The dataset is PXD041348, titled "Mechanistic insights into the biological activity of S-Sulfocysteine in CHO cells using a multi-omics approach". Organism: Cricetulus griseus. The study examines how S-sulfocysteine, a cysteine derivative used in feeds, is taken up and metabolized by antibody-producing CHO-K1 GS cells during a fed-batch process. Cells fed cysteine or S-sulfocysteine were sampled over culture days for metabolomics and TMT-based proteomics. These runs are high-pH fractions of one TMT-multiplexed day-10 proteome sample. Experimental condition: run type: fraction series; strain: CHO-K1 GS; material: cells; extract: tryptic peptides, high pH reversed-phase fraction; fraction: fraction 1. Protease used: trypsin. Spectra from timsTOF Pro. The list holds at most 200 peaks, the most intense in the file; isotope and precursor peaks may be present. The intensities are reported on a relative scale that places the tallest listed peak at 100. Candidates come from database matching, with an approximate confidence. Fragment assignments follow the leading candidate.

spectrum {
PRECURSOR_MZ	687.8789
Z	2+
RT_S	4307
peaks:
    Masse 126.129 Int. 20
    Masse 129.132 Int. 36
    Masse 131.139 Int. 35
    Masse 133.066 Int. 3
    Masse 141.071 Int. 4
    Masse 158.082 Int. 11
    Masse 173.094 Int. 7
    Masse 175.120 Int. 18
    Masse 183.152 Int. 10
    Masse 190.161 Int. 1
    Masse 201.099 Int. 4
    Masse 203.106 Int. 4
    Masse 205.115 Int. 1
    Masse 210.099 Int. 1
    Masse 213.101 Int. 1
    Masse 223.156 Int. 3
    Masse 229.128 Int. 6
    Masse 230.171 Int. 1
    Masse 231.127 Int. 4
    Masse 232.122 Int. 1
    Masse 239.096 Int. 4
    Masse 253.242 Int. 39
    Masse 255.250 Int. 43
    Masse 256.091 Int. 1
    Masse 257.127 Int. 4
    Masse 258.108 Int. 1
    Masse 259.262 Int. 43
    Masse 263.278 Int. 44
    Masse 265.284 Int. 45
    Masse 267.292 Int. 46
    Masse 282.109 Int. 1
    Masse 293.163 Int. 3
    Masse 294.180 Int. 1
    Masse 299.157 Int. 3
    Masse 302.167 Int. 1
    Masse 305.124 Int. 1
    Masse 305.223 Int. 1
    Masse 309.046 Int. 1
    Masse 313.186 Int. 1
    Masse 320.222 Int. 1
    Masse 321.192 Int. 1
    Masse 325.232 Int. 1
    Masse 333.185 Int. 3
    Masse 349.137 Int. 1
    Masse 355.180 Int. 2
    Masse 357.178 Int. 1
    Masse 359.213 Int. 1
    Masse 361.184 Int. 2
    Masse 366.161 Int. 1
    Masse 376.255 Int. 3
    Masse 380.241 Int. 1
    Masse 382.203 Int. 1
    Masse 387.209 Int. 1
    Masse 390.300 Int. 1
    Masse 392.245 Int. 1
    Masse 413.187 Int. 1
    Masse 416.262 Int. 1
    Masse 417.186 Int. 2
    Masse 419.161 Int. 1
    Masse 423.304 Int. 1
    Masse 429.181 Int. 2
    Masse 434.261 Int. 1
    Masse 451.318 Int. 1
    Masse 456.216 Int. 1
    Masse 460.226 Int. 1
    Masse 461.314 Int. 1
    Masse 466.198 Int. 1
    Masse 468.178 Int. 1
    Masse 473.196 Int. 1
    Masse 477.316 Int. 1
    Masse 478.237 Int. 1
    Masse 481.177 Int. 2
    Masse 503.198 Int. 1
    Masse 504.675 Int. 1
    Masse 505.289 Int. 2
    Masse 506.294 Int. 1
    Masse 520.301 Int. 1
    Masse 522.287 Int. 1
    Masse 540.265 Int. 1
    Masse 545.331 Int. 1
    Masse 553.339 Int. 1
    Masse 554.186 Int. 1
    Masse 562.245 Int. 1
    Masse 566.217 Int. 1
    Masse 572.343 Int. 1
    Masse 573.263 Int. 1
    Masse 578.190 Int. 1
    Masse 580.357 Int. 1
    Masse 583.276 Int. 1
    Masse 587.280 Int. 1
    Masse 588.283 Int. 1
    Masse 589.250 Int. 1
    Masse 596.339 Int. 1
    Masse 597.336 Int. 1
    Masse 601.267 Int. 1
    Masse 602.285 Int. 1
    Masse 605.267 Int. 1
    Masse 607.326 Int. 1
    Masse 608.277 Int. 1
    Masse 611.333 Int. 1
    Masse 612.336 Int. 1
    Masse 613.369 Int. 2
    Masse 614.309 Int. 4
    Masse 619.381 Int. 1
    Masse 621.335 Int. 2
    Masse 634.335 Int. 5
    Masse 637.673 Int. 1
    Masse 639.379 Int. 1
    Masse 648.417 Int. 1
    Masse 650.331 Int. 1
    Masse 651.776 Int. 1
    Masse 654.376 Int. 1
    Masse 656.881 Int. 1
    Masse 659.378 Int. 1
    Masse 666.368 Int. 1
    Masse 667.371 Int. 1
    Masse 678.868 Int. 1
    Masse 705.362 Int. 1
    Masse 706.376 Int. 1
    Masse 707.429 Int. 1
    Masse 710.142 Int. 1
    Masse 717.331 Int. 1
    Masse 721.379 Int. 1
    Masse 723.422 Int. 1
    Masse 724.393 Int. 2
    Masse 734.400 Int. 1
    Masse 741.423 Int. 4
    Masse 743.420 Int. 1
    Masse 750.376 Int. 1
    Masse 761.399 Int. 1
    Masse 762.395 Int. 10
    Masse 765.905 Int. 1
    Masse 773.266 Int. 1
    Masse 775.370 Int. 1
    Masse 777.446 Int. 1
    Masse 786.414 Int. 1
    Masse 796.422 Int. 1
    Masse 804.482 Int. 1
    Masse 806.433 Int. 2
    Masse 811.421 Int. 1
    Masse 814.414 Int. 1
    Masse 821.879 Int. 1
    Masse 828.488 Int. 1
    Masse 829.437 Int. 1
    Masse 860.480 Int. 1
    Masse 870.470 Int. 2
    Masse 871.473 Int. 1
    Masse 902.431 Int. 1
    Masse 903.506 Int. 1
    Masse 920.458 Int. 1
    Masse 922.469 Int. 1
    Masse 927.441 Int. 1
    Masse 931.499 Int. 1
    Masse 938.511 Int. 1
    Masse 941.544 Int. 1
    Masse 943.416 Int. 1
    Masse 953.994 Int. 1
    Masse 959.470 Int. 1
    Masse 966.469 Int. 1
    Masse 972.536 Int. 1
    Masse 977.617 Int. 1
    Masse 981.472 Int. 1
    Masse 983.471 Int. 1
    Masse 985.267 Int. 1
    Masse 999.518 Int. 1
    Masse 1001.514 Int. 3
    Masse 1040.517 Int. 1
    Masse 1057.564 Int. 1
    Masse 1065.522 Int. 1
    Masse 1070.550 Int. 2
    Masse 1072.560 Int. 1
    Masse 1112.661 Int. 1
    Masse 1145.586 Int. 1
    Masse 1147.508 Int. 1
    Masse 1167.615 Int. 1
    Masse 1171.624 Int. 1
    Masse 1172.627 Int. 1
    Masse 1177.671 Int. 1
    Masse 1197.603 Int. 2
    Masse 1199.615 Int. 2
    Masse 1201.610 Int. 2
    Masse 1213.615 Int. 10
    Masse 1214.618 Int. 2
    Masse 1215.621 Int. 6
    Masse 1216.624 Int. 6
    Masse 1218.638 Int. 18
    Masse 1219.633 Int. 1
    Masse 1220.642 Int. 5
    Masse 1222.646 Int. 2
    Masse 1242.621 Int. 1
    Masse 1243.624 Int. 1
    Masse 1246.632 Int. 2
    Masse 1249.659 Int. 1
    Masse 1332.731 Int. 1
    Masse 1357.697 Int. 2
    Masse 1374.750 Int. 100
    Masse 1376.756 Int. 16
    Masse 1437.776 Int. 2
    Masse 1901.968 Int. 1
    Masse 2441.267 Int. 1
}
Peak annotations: y1 = 175.12, y5 = 613.37, y6 = 741.42, y7 = 870.47, y8 = 999.52, b1 = 376.26, b2 = 505.29, b3 = 634.34, b4 = 762.40, b6 = 972.54, y5-NH3 = 596.34, y6-H2O = 723.42, y6-NH3 = 724.39, a4 = 734.40, p-H2O^2 = 678.87, p = 1374.75, reporter = 126.13, reporter = 129.13, reporter = 131.14, b2 isotope = 506.29, y7 isotope = 871.47
Sequence: [+304.2071]-AEEQPLLDR (0.90)
PTMs: a TMTpro tag on the N-terminus; Chemical formula: C53[13C]7H100N14[15N]2O20; Precursor mass error: -3.1 ppm; Intensity explained: 32%; Bonds covered: 6 of 8; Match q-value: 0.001; Precursor neutral mass: 1373.743 Da; Order not fixed by the main ion series: P5-L6, L7-D8